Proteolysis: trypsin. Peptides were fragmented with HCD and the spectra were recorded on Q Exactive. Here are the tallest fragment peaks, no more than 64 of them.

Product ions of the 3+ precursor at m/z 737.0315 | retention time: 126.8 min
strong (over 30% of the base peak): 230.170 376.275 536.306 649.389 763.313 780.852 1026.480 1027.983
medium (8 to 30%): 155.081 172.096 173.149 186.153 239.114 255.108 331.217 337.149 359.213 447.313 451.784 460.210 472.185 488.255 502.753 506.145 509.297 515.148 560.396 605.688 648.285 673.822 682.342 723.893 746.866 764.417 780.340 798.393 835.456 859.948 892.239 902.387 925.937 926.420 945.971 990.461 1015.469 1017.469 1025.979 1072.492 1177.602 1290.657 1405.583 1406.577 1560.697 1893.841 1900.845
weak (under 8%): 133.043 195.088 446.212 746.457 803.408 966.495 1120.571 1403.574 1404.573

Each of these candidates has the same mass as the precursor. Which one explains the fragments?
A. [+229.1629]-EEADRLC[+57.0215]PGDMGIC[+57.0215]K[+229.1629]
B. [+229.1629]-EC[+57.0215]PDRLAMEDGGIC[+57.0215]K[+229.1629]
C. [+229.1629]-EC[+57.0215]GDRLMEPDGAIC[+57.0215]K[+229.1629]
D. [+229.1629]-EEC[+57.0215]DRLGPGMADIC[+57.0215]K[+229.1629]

D, sequence [+229.1629]-EEC[+57.0215]DRLGPGMADIC[+57.0215]K[+229.1629].

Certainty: very high
Assignments: cleaved tag = 230.170 | b(12)²⁺ = 780.852 | y(3) = 649.389 | y(2) = 536.306 | y(1) = 376.275 | b(4) = 763.313 | y(11)²⁺ = 723.893 | b(1) = 359.213 | b(5)²⁺ = 460.210 | b(7)-NH3 = 1072.492 | y(5) = 835.456 | y(4) = 764.417 | b(5)-NH3 = 902.387 | b(2) = 488.255 | b(12) = 1560.697 | b(6)-NH3 = 1015.469 | a(1) = 331.217 | PGMAD internal = 472.185 | b(3) = 648.285 | GP internal = 155.081 | y(14)²⁺ = 925.937 | y(6) = 966.495 | y(8) = 1120.571 | C(cam) immonium = 133.043